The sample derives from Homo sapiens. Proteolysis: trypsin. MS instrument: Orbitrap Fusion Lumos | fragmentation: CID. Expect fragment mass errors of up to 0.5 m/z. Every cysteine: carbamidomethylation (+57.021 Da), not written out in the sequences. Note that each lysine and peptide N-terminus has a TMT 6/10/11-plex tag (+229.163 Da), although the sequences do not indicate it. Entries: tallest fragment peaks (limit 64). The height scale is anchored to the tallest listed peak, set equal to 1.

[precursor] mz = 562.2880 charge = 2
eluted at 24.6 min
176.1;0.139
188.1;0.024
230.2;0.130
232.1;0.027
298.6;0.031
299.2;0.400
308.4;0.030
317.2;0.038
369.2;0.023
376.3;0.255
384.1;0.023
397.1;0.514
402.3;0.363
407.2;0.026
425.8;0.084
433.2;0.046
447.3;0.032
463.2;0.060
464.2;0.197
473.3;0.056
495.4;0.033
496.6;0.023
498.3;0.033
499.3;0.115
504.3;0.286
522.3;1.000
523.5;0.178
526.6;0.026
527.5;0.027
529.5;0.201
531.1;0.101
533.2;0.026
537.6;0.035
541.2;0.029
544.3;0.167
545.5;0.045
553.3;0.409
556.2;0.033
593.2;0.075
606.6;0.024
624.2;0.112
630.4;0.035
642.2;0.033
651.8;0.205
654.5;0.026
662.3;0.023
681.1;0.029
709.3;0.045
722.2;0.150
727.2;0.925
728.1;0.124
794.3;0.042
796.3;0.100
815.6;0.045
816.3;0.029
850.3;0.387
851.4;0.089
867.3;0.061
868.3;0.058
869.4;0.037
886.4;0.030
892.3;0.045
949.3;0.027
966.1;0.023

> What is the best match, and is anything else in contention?
S[+79.9663]PVEGLGR (99%)

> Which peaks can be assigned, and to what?
232.1 → y2
369.2 → a1
384.1 → y4-H2O
397.1 → b1
402.3 → y4
531.1 → y5
553.3 → precursor-H2O 2+
593.2 → b3
624.2 → b4-H3PO4
630.4 → y6
681.1 → b5-H3PO4
709.3 → y7-H2O
722.2 → b4
727.2 → y7
728.1 → y7 iso1
794.3 → b6-H3PO4
892.3 → b6
949.3 → b7

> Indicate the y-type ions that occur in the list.
y2, y4, y5, y6 and y7.

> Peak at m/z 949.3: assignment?
The m/z 949.3 peak is b7, meaning the first 7 residues (SPVEGLG), charge 1+.